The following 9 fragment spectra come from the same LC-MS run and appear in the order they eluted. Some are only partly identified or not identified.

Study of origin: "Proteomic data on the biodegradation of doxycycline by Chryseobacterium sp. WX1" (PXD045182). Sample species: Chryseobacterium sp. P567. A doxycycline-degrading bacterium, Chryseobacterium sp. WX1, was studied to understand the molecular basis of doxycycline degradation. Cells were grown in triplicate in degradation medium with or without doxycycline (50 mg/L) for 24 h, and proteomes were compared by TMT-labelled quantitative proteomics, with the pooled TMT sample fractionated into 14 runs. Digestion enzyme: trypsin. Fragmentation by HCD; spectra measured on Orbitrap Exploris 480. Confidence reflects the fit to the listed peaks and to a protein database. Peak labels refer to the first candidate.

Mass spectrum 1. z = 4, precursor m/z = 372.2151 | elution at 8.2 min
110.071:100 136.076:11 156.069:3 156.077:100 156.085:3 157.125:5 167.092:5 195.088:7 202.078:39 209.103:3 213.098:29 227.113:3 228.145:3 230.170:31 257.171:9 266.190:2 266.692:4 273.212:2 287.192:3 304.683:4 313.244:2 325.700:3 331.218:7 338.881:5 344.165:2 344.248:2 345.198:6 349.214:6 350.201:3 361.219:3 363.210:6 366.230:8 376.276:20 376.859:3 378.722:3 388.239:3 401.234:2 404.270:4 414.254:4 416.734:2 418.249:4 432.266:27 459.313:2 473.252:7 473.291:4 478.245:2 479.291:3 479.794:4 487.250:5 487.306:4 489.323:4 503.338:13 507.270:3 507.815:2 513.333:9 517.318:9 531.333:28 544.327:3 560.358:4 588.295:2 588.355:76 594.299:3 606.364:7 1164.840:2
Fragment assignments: y1 (376.276), y2 (513.333), y2²⁺ (257.171), y3²⁺ (325.700), y4²⁺ (361.219), y6²⁺ (507.270), b2 (473.291), b6²⁺ (487.250), y5-H2O²⁺ (416.734), b2-H2O²⁺ (228.145), b6-H2O²⁺ (478.245), H immonium (110.071), Y immonium (136.076), tag ion (230.170)
Best candidate: DK[TMT6plex]YEAHHK[TMT6plex]
Confidence: 35%

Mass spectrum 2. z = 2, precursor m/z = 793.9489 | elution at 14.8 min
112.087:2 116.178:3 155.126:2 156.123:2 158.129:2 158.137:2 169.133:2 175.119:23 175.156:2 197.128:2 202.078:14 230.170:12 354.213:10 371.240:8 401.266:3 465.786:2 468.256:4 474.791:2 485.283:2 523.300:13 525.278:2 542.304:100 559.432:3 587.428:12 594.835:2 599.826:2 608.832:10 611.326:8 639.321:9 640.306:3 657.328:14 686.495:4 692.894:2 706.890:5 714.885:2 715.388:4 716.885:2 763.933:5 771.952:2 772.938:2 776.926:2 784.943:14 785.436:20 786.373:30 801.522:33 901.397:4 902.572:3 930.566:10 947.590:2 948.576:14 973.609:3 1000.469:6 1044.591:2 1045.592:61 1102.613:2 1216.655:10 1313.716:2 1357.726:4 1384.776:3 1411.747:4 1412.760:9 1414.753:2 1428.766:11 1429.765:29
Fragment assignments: y1 (175.119), y3 (371.240), y4 (485.283), y5 (542.304), y6 (657.328), y7 (786.373), y8 (901.397), y9 (1000.469), b1 (587.428), b2 (686.495), b3 (801.522), b4 (930.566), b5 (1045.592), b5²⁺ (523.300), b6 (1102.613), b7 (1216.655), b7²⁺ (608.832), b8 (1313.716), b9²⁺ (706.890), y3-NH3 (354.213), y4-NH3 (468.256), y5-NH3 (525.278), y6-NH3 (640.306), b7-H2O²⁺ (599.826), a1 (559.432), a4 (902.572), precursor-H2O²⁺ (784.943), precursor-NH3²⁺ (785.436), int PV-CO (169.133), int PV (197.128), R-NH3 immonium (112.087), tag ion (230.170)
Best candidate: [TMT6plex]-K[TMT6plex]VDEN[Deamidated]GNPVR
Confidence: 99%
Protein match: Bifunctional aconitate hydratase 2/2-methylisocitrate dehydratase (EU348_13130, A0A411DP37) | Order taken from the database: none

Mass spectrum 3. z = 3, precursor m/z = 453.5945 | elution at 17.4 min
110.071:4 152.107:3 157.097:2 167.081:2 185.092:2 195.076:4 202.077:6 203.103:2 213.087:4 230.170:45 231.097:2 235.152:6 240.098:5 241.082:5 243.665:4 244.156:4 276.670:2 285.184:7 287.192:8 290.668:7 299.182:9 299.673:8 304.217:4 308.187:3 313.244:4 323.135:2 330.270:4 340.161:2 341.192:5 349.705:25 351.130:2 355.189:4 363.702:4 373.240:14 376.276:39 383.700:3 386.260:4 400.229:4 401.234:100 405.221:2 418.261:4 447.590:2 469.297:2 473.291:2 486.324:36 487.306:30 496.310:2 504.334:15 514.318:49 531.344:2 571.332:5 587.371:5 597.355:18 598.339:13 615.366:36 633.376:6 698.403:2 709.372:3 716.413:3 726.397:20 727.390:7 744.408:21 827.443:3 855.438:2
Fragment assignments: y1 (376.276), y2 (504.334), y3 (633.376), y4 (744.408), b1 (287.192), b2 (401.234), b3 (514.318), b4 (615.366), b5 (726.397), b6 (855.438), y2-NH3 (487.306), y2-NH3²⁺ (244.156), y3-H2O²⁺ (308.187), y4-H2O²⁺ (363.702), y5-H2O (827.443), b3-H2O (496.310), b4-H2O (597.355), b4-NH3 (598.339), b5-NH3 (709.372), a2 (373.240), a3 (486.324), a4 (587.371), a5 (698.403), precursor-H2O³⁺ (447.590), int TE[Dehydrated]-CO (185.092), int TE[Dehydrated]-H2O (195.076), int TE[Dehydrated] (213.087), int E[Dehydrated]E (241.082), tag ion (230.170)
Best candidate: [TMT6plex]-GNLTE[Dehydrated]EQK[TMT6plex]
Confidence: 60%
Competing matches: [TMT6plex]-GNLT[Dehydrated]EEQK[TMT6plex] 30%
The doubt is over which residue is modified.

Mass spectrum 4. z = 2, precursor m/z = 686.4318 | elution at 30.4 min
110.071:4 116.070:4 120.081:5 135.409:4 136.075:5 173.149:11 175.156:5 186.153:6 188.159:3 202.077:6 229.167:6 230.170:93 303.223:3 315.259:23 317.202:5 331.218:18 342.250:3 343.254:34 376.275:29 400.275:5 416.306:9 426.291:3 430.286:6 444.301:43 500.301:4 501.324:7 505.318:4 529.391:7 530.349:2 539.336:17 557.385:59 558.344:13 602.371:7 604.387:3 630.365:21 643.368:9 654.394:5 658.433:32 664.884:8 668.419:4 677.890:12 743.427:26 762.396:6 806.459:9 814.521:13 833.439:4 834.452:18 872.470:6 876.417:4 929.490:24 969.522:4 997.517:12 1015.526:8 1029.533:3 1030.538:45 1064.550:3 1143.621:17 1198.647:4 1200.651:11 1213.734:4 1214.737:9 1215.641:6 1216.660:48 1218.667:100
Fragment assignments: y1 (376.275), y2 (505.318), y3 (604.387), y5 (814.521), b1 (317.202), b2 (430.286), b3 (558.344), a3 (530.349), tag ion (230.170)
Best candidate: [TMT6plex]-SLQPLVEK[TMT6plex]
Confidence: 75%

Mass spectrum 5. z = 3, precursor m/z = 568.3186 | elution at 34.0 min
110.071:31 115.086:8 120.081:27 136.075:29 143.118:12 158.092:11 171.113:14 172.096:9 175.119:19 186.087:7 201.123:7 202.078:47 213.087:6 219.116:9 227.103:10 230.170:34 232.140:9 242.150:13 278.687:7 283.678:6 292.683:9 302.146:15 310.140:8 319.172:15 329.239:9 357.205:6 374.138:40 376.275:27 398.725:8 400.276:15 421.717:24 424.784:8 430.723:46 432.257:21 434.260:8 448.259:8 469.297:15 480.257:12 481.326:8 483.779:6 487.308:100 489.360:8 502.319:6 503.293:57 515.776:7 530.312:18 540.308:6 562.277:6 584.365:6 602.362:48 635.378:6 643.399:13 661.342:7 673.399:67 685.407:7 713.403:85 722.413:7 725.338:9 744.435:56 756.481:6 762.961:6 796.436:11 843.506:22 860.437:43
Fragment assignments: y1 (175.119), y2 (232.140), y3 (319.172), y4 (432.257), y5 (503.293), y6 (602.362), y7 (673.399), y8 (744.435), y9 (843.506), b1 (329.239), b2 (400.276), b3 (487.308), b4 (584.365), b5 (713.403), b6 (860.437), y1-NH3 (158.092), y3-NH3 (302.146), b3-H2O (469.297), b6-CH4SO (796.436), a5 (685.407), int VA-CO (143.118), int VA (171.113), int IS (201.123), int PE (227.103), int VAA (242.150), int PEM[Oxidation] (374.138), tag ion (230.170)
Best candidate: [TMT6plex]-VASPEM[Oxidation]VAAVAISGR
Confidence: 99%
Order taken from the database: none

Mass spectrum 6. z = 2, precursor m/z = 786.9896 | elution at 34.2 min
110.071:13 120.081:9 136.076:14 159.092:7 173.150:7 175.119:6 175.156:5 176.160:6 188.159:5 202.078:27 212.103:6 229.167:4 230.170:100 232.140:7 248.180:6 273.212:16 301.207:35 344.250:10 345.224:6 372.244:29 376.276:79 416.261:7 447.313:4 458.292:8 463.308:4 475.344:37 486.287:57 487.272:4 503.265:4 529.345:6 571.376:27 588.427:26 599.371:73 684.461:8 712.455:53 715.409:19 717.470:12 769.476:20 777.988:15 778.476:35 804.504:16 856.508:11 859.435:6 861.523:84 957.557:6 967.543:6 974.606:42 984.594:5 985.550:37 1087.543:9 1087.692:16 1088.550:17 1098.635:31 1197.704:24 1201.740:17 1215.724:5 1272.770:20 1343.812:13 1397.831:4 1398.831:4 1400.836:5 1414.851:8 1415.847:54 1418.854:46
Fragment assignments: y1 (376.276), y2 (475.344), y3 (588.427), y4 (717.470), y5 (804.504), y6 (861.523), y7 (974.606), y8 (1087.692), y9 (1201.740), y10 (1272.770), b1 (301.207), b2 (372.244), b3 (486.287), b4 (599.371), b5 (712.455), b6 (769.476), b7 (856.508), b8 (985.550), b9 (1098.635), b10 (1197.704), b8-H2O (967.543), a1 (273.212), a2 (344.250), a3 (458.292), a4 (571.376), a5 (684.461), a8 (957.557), precursor-H2O²⁺ (777.988), precursor-NH3²⁺ (778.476), tag ion (230.170)
Best candidate: [TMT6plex]-AANLIGSEIVK[TMT6plex]
Confidence: 99%
Order taken from the database: none

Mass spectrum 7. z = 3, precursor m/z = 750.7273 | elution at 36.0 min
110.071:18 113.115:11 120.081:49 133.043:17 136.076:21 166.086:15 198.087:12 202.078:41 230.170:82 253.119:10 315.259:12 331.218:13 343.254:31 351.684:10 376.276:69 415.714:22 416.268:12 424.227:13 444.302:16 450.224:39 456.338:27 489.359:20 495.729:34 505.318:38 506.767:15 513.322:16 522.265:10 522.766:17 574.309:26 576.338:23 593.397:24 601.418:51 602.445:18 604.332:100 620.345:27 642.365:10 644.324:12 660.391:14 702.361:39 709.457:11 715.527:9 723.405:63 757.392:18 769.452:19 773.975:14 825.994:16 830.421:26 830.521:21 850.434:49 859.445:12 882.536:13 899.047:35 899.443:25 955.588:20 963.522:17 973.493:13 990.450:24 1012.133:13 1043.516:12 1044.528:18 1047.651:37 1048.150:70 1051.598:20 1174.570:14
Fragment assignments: y1 (376.276), y2 (505.318), y3 (620.345), y5 (850.434), y6 (963.522), b4 (574.309), b5 (702.361), b6 (830.421), b7 (990.450), b9 (1174.570), C(cam) immonium (133.043), tag ion (230.170)
Best candidate: [TMT6plex]-ADSAQQC[Carbamidomethyl]IALLTEN[Deamidated]EK[TMT6plex]
Confidence: 99%
Order taken from the database: A1-A4, I8-A9, T12-E13

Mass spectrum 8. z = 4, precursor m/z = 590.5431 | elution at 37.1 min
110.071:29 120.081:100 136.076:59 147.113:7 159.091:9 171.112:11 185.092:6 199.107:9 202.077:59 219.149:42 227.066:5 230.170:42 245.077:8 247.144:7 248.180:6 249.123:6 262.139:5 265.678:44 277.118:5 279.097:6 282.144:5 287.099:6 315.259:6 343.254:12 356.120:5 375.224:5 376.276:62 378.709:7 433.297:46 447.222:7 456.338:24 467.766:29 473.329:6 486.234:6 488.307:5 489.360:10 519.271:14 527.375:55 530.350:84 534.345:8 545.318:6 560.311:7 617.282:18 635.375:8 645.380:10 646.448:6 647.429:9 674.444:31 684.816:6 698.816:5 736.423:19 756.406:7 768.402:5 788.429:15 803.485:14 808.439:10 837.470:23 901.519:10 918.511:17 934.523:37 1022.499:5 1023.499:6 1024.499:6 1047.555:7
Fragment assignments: y1 (376.276), y2 (433.297), y3 (530.350), y3²⁺ (265.678), y4 (645.380), y5 (808.439), b1 (343.254), b2 (456.338), b3 (527.375), b4 (674.444), b5 (803.485), b6 (918.511), b7 (1047.555), a1 (315.259), a4 (646.448), int ED-H2O (227.066), int ED (245.077), int FE-CO (249.123), int FE (277.118), int YD (279.097), int N[Deamidated]GN (287.099), F immonium (120.081), Y immonium (136.076), tag ion (230.170)
Best candidate: [TMT6plex]-IIAFEDEN[Deamidated]GNSMYDPGK[TMT6plex]
Confidence: 75%
Competing matches: [TMT6plex]-IIAFEDENGN[Deamidated]SMYDPGK[TMT6plex] 15%

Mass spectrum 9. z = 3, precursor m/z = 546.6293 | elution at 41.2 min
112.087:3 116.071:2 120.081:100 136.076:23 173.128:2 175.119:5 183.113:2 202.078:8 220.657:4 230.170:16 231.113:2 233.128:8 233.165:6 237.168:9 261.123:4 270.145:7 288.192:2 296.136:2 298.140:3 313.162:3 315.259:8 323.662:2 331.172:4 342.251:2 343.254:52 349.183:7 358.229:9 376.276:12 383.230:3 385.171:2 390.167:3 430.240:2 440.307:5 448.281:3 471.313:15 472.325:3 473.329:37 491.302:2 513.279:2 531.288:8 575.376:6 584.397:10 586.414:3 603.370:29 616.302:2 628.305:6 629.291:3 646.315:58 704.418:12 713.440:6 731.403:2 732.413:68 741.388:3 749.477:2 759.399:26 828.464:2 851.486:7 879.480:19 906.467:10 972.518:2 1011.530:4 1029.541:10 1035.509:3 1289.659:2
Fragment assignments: y1 (175.119), y3 (331.172), y4 (430.240), y5 (531.288), y6 (646.315), y6²⁺ (323.662), y7 (759.399), y8 (906.467), y9 (1035.509), b1 (343.254), b2 (440.307), b3 (603.370), b4 (732.413), b5 (879.480), y3-H2O (313.162), y5-H2O (513.279), y6-H2O (628.305), y6-NH3 (629.291), y7-H2O (741.388), a1 (315.259), a3 (575.376), a4 (704.418), a5 (851.486), int PY-CO (233.128), int PY (261.123), int TVS[Dehydrated] (270.145), int DTVS[Dehydrated] (385.171), int PYE (390.167), R-NH3 immonium (112.087), F immonium (120.081), Y immonium (136.076), tag ion (230.170)
Best candidate: [TMT6plex]-LPYEFLDTVS[Dehydrated]SR
Confidence: 40%
Competing matches: [TMT6plex]-LPYEFLDTVSS[Dehydrated]R 40%; [TMT6plex]-LPYEFLDT[Dehydrated]VSSR 10%
The doubt is over which residue is modified.